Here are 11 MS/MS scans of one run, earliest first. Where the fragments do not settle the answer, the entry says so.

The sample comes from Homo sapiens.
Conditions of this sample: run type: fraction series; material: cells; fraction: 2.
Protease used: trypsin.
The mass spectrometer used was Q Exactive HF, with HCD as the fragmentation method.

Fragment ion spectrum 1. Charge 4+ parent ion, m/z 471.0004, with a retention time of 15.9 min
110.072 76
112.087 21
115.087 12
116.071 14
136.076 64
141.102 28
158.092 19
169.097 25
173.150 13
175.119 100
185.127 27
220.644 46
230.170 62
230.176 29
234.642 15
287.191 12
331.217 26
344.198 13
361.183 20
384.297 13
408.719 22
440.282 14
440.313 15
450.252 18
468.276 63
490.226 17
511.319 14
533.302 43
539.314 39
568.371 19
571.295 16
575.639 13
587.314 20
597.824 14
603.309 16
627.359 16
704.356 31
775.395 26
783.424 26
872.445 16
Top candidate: (+229.16)-RFSEGTSADREIQR [0.60]
Marked peaks: 112.087: imm R-NH3 | 158.092: y1-NH3 | 175.119: y1 | 230.170: intact tag | 408.719: y6^2+

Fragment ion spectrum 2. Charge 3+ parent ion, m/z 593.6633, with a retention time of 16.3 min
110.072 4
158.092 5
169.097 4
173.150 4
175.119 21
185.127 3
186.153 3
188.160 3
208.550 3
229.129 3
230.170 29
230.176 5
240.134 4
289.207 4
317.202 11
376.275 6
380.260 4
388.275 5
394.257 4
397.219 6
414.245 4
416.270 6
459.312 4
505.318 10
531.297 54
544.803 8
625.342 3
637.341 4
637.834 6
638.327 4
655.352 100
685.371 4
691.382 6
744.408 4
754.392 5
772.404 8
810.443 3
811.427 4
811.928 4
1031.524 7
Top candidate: (+229.16)-K(+229.16)AEEGDADEK(+229.16) [0.90]
Precursor mass error: +0.8 ppm
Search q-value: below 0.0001
Protein match: 17S U2 SnRNP complex component HTATSF1 (HTATSF1, O43719)
Taxon: Homo sapiens
Marked peaks: 230.170: intact tag | 376.275: y1 | 394.257: b3^2+ | 505.318: y2 | 544.803: b6^2+ | 637.834: b8^2+ | 691.382: y4

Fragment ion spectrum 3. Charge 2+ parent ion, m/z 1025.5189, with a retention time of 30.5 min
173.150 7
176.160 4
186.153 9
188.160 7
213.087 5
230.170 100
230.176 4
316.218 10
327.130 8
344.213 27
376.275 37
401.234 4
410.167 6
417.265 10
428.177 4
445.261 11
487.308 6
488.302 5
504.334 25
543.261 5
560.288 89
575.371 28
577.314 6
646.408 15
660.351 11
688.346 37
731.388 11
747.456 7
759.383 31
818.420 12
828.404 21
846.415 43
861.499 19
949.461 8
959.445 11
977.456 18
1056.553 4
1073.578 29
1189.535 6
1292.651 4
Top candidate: (+229.16)-NTDQASMPDNTAAQK(+229.16) [0.99]
Precursor mass error: +1.5 ppm
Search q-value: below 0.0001
Marked peaks: 213.087: internal PD | 230.170: intact tag | 316.218: a1 | 327.130: internal PDN | 344.213: b1 | 376.275: y1 | 417.265: a2 | 428.177: internal PDNT | 445.261: b2 | 487.308: y2-NH3 | 504.334: y2 | 543.261: b3-NH3 | 560.288: b3 | 575.371: y3 | 646.408: y4 | 660.351: a4 | 688.346: b4 | 731.388: a5 | 747.456: y5 | 759.383: b5 | 818.420: a6 | 828.404: b6-H2O | 846.415: b6 | 861.499: y6 | 949.461: a7 | 959.445: b7-H2O | 977.456: b7 | 1056.553: y8-NH3 | 1073.578: y8 | 1189.535: b9

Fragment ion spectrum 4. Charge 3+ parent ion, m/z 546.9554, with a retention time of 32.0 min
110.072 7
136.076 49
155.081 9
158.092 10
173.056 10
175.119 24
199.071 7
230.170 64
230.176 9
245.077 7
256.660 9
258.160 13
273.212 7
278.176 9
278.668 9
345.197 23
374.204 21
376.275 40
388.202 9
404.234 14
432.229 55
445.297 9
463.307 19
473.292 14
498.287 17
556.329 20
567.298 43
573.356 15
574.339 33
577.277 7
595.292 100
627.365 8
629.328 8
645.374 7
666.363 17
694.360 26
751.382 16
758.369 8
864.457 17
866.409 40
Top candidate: (+229.16)-ERMEPTYQLSR [0.90]
Precursor mass error: +2.8 ppm
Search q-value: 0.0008
Protein match: Syntaxin-binding protein 2 (STXBP2, Q15833)
Taxon: Homo sapiens
Marked peaks: 136.076: imm Y | 158.092: y1-NH3 | 175.119: y1 | 230.170: intact tag | 258.160: b2^2+ | 388.202: b4^2+ | 498.287: b2-NH3 | 629.328: b3-NH3 | 666.363: y5 | 758.369: b4-NH3 | 864.457: y7

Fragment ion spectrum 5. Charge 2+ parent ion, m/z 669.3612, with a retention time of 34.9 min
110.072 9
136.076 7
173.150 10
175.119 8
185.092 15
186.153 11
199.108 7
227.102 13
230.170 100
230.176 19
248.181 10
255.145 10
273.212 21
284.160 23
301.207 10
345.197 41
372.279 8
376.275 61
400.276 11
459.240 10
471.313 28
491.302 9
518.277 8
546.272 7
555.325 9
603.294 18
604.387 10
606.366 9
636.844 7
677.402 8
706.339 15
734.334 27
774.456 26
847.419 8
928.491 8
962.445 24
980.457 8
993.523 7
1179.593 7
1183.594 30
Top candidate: (+229.16)-DNSGMIDK(+229.16) [0.99]
Precursor mass error: +1.2 ppm
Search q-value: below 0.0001
Protein match: Programmed cell death protein 6 (PDCD6, O75340)
Taxon: Homo sapiens
Marked peaks: 230.170: intact tag | 345.197: b1 | 376.275: y1 | 459.240: b2 | 491.302: y2 | 518.277: a3 | 546.272: b3 | 603.294: b4 | 604.387: y3 | 706.339: a5 | 734.334: b5 | 847.419: b6 | 962.445: b7 | 993.523: y7

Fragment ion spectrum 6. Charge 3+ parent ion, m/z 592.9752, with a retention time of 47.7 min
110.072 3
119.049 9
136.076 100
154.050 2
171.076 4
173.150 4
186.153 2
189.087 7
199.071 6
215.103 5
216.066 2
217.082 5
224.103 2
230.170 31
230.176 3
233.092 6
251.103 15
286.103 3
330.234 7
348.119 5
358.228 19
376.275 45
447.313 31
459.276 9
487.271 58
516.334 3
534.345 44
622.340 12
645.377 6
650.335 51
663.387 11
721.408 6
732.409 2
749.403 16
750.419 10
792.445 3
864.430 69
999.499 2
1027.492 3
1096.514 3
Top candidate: (+229.16)-QEYVDYSESAK(+229.16) [0.99]
Precursor mass error: +3.1 ppm
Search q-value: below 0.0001
Protein match: H/ACA ribonucleoprotein complex subunit DKC1 (DKC1, O60832)
Taxon: Homo sapiens
Marked peaks: 136.076: imm Y | 189.087: internal SE-CO | 199.071: internal SE-H2O | 215.103: internal VD | 217.082: internal SE | 230.170: intact tag | 233.092: internal YS-H2O | 251.103: internal YS | 330.234: a1 | 358.228: b1 | 376.275: y1 | 447.313: y2 | 459.276: a2 | 487.271: b2 | 516.334: y3-H2O | 534.345: y3 | 622.340: a3 | 645.377: y4-H2O | 650.335: b3 | 663.387: y4 | 721.408: a4 | 732.409: y5-H2O | 749.403: b4 | 750.419: y5 | 864.430: b5 | 999.499: a6 | 1027.492: b6 | 1096.514: b7-H2O

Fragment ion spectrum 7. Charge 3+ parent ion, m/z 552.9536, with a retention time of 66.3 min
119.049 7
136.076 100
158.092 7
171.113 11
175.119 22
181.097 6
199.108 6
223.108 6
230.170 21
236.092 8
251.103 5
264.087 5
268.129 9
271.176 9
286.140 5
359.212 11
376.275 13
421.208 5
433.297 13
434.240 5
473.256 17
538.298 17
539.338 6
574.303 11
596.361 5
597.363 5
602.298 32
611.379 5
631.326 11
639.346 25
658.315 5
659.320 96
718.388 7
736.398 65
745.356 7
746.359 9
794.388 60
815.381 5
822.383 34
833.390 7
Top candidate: (+229.16)-EGGEGYVPTSYLR [0.99]
Precursor mass error: +1.9 ppm
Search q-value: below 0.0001
Protein match: Cdc42-interacting protein 4 (TRIP10, Q15642)
Taxon: Homo sapiens
Marked peaks: 136.076: imm Y | 158.092: y1-NH3 | 171.113: internal PT-CO | 175.119: y1 | 181.097: internal PT-H2O | 199.108: internal PT | 223.108: internal SY-CO | 230.170: intact tag | 251.103: internal SY | 268.129: internal PTS-H2O | 271.176: y2-NH3 | 286.140: internal PTS | 359.212: b1 | 434.240: y3-NH3 | 473.256: b3 | 538.298: y4 | 574.303: a4 | 602.298: b4 | 631.326: a5 | 639.346: y5 | 659.320: b5 | 718.388: y6-H2O | 736.398: y6 | 794.388: a6 | 822.383: b6

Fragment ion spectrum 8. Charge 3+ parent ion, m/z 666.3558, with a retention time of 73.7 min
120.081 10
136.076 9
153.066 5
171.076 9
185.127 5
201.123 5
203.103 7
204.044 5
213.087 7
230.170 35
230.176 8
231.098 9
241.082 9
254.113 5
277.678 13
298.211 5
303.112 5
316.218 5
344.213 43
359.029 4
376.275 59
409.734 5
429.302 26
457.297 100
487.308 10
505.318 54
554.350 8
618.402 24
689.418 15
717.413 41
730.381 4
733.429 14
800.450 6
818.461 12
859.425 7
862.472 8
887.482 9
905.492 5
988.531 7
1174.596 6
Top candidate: (+229.16)-NLPYTSTEEDLEK(+229.16) [0.99]
Precursor mass error: +2.5 ppm
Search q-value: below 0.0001
Protein match: Probable RNA-binding protein 19 (RBM19, Q9Y4C8)
Taxon: Homo sapiens
Marked peaks: 136.076: imm Y | 203.103: internal TE-CO | 213.087: internal TE-H2O | 230.170: intact tag | 231.098: internal TE | 316.218: a1 | 344.213: b1 | 376.275: y1 | 429.302: a2 | 457.297: b2 | 487.308: y2-H2O | 505.318: y2 | 554.350: b3 | 618.402: y3 | 689.418: a4 | 717.413: b4 | 733.429: y4 | 800.450: b5-H2O | 818.461: b5 | 862.472: y5 | 887.482: b6-H2O | 905.492: b6 | 988.531: b7-H2O

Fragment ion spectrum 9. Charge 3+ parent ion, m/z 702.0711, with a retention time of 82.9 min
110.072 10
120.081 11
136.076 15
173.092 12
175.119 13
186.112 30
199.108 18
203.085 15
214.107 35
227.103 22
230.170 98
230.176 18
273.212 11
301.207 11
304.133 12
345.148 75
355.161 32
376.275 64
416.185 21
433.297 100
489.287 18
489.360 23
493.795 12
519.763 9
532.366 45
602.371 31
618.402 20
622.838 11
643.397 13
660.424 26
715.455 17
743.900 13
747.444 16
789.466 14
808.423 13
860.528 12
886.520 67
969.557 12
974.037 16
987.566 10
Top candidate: (+229.16)-ASTLLRDEELEEIK(+229.16) [0.99]
Precursor mass error: +4.1 ppm
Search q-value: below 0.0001
Protein match: Calcineurin B homologous protein 1 (CHP1, Q99653)
Taxon: Homo sapiens
Marked peaks: 230.170: intact tag | 273.212: a1 | 301.207: b1 | 376.275: y1 | 489.287: b3 | 489.360: y2 | 493.795: b7^2+ | 602.371: b4 | 618.402: y3 | 622.838: b9^2+ | 715.455: b5 | 743.900: b11^2+ | 747.444: y4 | 808.423: b12^2+ | 860.528: y5 | 969.557: b7-NH3

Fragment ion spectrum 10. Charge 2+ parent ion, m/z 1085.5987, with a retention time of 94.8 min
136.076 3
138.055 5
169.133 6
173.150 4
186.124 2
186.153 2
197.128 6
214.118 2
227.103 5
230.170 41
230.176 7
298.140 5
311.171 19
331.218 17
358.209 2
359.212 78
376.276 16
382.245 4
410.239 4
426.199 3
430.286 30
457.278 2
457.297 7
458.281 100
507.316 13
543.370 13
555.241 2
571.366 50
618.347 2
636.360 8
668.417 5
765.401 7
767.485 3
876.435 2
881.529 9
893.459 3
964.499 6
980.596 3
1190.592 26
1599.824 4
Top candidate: (+229.16)-EVIPVNVPEAQEEMK(+229.16) [0.99]
Precursor mass error: +3.3 ppm
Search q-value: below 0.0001
Protein match: Bifunctional glutamate/proline--tRNA ligase (EPRS1, P07814)
Taxon: Homo sapiens
Marked peaks: 169.133: internal PV-CO | 186.124: internal VN-CO | 197.128: internal PV | 214.118: internal VN | 227.103: internal PE | 230.170: intact tag | 298.140: internal PEA | 311.171: internal PVN | 331.218: a1 | 359.212: b1 | 376.276: y1 | 410.239: internal PVNV | 426.199: internal PEAQ | 430.286: a2 | 458.281: b2 | 507.316: y2 | 543.370: a3 | 555.241: internal PEAQE | 571.366: b3 | 618.347: y3-H2O | 636.360: y3 | 668.417: b4 | 765.401: y4 | 767.485: b5 | 876.435: y5-NH3 | 881.529: b6 | 893.459: y5 | 964.499: y6 | 980.596: b7 | 1190.592: y8 | 1599.824: y12

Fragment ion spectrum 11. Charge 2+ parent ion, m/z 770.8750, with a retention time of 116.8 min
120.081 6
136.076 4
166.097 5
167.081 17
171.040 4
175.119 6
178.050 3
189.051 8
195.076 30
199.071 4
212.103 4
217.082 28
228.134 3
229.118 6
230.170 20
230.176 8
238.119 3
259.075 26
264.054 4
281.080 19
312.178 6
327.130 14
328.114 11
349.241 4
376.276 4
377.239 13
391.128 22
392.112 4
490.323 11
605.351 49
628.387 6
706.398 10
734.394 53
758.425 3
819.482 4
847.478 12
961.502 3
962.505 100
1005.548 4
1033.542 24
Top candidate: (+229.16)-FLDELDAVQM(+15.99)D [0.99]
Precursor mass error: +1.6 ppm
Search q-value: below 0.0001
Protein match: DNA-directed RNA polymerases I and III subunit RPAC1 (POLR1C, O15160)
Taxon: Homo sapiens
Marked peaks: 120.081: imm F | 217.082: y2-CH4SO | 228.134: internal VQ | 229.118: internal LD | 230.170: intact tag | 281.080: y2 | 349.241: a1 | 377.239: b1 | 391.128: y3-H2O | 392.112: y3-NH3 | 490.323: b2 | 605.351: b3 | 706.398: a4 | 734.394: b4 | 819.482: a5 | 847.478: b5 | 962.505: b6 | 1005.548: a7 | 1033.542: b7